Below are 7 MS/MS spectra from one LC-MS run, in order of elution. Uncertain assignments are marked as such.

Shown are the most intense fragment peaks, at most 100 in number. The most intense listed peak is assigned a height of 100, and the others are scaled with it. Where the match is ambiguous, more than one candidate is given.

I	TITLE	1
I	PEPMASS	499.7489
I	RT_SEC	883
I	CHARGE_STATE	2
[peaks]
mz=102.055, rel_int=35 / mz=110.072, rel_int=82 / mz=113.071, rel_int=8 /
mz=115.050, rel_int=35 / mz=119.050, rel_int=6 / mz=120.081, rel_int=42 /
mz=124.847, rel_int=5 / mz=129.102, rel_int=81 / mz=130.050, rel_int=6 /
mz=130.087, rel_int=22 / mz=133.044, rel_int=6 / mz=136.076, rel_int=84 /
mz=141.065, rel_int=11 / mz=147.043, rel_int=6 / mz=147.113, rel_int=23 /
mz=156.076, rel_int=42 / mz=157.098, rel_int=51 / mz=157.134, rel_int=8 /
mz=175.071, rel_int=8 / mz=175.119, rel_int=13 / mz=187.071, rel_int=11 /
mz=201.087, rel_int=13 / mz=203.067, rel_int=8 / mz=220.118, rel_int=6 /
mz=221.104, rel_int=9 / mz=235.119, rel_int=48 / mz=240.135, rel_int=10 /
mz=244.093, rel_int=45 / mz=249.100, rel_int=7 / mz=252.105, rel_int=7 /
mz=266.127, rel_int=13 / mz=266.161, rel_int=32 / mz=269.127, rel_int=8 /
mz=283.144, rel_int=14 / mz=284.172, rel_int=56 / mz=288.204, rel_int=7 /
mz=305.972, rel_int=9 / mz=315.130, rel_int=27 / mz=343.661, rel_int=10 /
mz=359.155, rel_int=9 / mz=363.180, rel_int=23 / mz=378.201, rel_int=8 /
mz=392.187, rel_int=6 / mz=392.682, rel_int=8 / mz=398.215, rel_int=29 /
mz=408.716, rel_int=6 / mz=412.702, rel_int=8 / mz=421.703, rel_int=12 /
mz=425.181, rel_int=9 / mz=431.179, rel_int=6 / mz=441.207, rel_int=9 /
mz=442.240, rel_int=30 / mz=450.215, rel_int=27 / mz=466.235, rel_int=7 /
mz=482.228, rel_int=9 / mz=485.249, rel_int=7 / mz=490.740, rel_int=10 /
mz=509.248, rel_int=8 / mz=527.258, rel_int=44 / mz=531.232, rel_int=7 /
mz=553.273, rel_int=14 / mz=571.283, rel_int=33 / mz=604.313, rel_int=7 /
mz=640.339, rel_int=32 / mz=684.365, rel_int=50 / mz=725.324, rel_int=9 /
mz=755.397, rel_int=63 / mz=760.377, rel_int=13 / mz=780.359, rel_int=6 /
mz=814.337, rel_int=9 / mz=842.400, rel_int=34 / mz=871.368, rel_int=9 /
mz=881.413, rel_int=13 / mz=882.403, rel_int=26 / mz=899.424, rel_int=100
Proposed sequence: VGSDIENHK (prob. 95%)
Fragment assignments: 102.055 = Imm-E, 110.072 = Imm-H, 129.102 = a2, 130.087 = y1-NH3, 147.113 = y1, 157.098 = b2, 175.071 = int(SD-CO), 203.067 = int(SD), 244.093 = int(EN), 266.161 = y2-H2O, 284.172 = y2, 359.155 = b4, 398.215 = y3, 412.702 = y7-H2O++, 421.703 = y7++, 441.207 = y8-H2O++, 450.215 = y8++, 490.740 = precursor-H2O++, 509.248 = y4-H2O, 527.258 = y4, 640.339 = y5, 842.400 = y7, 881.413 = y8-H2O, 882.403 = y8-NH3, 899.424 = y8

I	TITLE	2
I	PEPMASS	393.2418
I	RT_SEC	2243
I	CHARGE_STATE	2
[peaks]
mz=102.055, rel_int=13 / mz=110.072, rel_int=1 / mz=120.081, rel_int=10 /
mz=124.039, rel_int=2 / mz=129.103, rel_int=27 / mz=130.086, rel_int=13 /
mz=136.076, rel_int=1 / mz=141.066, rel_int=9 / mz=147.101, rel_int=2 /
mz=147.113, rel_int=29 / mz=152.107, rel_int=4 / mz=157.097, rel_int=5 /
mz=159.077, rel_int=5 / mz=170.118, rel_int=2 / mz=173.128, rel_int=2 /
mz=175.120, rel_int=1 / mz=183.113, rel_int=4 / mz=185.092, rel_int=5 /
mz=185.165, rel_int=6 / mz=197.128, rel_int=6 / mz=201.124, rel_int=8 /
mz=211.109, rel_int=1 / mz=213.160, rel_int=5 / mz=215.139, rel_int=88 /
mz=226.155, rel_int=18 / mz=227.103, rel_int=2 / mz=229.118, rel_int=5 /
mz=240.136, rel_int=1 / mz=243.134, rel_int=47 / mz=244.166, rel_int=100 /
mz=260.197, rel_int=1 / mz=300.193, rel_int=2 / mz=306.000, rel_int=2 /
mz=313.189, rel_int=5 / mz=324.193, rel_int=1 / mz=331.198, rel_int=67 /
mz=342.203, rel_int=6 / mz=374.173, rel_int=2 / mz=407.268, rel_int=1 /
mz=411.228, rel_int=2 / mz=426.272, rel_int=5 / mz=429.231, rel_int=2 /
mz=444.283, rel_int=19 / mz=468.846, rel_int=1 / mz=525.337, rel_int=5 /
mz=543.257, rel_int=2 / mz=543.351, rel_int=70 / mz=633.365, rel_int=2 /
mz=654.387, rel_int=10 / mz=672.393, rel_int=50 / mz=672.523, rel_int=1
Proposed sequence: LEVISPK (prob. 98%)
Fragment assignments: 102.055 = Imm-E, 129.103 = y1-H2O, 130.086 = y1-NH3, 147.113 = y1, 157.097 = int(SP-CO), 173.128 = int(IS-CO), 183.113 = int(IS-H2O), 185.092 = int(SP), 185.165 = int(VI-CO), 201.124 = int(IS), 211.109 = int(EV-H2O), 213.160 = int(VI), 215.139 = a2, 226.155 = y2-H2O, 229.118 = int(EV), 243.134 = b2, 244.166 = y2, 300.193 = int(VIS), 313.189 = y3-H2O, 324.193 = b3-H2O, 331.198 = y3, 342.203 = b3, 426.272 = y4-H2O, 444.283 = y4, 525.337 = y5-H2O, 543.351 = y5, 654.387 = y6-H2O, 672.393 = y6

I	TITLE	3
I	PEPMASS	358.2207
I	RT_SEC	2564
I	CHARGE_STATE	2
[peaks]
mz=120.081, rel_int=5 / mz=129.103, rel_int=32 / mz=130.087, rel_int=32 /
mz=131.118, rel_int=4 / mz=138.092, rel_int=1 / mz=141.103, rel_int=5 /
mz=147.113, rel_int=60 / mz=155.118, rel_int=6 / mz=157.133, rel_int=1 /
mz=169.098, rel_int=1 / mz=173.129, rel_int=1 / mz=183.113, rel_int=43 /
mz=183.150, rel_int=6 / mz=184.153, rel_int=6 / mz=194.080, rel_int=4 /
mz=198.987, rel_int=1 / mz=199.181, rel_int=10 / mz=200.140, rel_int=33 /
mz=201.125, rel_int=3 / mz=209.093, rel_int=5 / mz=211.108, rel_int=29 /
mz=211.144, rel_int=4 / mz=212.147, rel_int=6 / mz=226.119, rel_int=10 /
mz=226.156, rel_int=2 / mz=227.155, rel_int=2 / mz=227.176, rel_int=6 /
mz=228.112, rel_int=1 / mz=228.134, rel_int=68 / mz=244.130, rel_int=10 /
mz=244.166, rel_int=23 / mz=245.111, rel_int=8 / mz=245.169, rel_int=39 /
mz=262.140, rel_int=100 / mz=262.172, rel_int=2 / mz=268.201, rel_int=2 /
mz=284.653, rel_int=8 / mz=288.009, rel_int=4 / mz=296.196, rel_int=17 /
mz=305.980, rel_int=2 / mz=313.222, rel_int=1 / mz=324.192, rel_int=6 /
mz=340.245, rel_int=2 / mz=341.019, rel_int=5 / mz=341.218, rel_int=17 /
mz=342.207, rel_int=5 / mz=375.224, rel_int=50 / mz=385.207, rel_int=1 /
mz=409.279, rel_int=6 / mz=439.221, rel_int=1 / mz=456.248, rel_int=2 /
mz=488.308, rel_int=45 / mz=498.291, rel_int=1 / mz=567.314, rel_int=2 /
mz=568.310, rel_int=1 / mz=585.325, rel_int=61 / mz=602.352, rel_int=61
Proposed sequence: LGGIVEK (prob. 25%)
Fragment assignments: 129.103 = y1-H2O, 130.087 = y1-NH3, 147.113 = y1, 200.140 = a3, 228.134 = b3, 313.222 = a4, 341.218 = b4, 375.224 = y3, 488.308 = y4, 585.325 = y6-NH3, 602.352 = y6

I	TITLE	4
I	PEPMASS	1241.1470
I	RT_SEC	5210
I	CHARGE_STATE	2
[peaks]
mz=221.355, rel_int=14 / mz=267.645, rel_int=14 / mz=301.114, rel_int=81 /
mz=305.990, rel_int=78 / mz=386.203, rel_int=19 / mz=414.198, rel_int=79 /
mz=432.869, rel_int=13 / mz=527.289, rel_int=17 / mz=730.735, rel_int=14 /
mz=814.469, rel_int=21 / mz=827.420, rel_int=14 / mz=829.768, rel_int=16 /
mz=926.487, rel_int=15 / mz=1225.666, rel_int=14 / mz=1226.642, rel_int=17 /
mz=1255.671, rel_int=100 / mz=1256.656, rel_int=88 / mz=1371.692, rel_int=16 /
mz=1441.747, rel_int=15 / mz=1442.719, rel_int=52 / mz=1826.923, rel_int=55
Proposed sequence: GDQIIKGDVIADGPATDLGEVALGR with an M+1 precursor (prob. 90%)
Fragment assignments: 301.114 = b3, 386.203 = a4, 414.198 = b4, 527.289 = b5, 814.469 = y8, 827.420 = b8, 926.487 = b9, 1225.666 = b12, 1255.671 = y13, 1441.747 = y15

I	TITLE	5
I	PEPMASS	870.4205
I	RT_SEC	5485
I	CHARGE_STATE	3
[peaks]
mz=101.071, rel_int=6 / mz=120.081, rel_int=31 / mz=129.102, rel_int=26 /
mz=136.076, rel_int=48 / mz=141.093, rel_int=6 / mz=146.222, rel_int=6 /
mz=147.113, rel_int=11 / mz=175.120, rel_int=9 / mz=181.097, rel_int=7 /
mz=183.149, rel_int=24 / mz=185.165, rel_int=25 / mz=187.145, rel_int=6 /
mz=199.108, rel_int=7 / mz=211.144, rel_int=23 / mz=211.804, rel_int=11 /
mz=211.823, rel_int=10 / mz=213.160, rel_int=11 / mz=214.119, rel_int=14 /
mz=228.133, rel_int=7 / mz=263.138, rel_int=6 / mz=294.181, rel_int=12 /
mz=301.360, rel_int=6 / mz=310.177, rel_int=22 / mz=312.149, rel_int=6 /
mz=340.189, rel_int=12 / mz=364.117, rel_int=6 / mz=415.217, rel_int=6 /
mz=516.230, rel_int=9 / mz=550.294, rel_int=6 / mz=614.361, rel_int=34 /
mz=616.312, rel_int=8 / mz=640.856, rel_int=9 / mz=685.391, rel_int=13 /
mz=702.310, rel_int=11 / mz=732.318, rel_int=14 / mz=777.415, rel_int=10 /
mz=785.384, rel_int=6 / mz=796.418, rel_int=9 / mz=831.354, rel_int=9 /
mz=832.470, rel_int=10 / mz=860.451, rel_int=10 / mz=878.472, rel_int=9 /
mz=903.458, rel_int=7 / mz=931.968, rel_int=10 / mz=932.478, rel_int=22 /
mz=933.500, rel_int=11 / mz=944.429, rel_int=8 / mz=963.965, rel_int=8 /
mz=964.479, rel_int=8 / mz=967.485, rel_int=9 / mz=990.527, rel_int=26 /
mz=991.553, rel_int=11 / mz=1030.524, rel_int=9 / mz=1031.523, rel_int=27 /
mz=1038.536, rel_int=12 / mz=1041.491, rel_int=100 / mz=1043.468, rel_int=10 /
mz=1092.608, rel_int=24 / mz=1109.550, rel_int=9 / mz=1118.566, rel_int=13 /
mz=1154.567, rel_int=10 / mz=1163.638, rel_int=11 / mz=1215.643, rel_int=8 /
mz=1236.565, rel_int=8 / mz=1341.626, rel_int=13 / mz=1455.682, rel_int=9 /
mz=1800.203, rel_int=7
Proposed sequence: no peptide assigned

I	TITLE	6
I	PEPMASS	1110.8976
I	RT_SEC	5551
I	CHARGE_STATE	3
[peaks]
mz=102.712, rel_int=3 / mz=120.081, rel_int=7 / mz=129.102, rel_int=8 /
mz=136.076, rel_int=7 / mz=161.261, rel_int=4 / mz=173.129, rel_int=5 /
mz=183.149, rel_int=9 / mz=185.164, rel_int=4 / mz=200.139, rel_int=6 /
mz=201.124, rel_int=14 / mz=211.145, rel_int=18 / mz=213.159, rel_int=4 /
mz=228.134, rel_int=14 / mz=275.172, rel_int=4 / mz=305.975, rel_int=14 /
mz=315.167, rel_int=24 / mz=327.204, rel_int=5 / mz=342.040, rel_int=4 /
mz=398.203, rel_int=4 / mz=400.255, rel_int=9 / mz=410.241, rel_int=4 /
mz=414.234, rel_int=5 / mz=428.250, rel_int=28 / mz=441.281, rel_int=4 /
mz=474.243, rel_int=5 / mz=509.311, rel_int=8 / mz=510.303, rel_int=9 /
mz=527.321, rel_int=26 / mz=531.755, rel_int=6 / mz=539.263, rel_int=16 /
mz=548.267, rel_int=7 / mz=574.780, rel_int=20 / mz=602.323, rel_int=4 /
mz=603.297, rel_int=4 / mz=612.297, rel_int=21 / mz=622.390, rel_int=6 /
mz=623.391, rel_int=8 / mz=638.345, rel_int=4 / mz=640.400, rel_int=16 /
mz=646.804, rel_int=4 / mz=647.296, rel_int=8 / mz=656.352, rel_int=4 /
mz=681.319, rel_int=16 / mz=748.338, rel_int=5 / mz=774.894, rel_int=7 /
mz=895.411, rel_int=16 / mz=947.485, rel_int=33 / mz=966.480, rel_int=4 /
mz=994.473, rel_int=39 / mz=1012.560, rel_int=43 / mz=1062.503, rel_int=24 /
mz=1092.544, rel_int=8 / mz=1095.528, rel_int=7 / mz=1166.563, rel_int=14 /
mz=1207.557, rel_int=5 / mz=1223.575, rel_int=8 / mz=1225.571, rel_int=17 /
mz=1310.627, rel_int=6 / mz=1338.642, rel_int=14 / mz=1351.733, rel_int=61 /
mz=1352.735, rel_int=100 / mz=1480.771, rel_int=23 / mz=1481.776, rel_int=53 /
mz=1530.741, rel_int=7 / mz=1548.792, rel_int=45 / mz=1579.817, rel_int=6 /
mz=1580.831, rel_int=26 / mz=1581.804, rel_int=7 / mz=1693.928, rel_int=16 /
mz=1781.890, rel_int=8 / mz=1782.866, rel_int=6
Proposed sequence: not identified

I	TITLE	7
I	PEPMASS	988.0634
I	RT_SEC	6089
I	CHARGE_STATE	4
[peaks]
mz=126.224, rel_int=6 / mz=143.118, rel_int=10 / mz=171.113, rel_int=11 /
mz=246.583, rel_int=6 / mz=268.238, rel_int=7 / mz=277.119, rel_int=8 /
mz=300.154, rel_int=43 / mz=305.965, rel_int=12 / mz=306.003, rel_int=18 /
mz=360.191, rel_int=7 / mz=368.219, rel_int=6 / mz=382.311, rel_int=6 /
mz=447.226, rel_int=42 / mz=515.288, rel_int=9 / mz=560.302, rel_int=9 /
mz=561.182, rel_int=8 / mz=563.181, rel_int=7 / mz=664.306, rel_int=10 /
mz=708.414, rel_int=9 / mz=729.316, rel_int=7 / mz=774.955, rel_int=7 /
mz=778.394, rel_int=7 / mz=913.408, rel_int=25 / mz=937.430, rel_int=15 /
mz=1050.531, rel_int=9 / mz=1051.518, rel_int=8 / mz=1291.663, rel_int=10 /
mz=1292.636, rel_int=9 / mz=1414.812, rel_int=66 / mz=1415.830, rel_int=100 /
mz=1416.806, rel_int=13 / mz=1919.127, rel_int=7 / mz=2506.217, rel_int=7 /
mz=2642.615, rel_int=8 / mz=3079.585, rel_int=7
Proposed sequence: unassigned

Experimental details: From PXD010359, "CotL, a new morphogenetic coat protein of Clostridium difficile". Source species: Clostridioides difficile 630. Experimental condition: strain: 630; material: spores; extract: total spore proteins, urea 8 M. Digest: trypsin. Note that the data were acquired on Q Exactive HF with HCD fragmentation.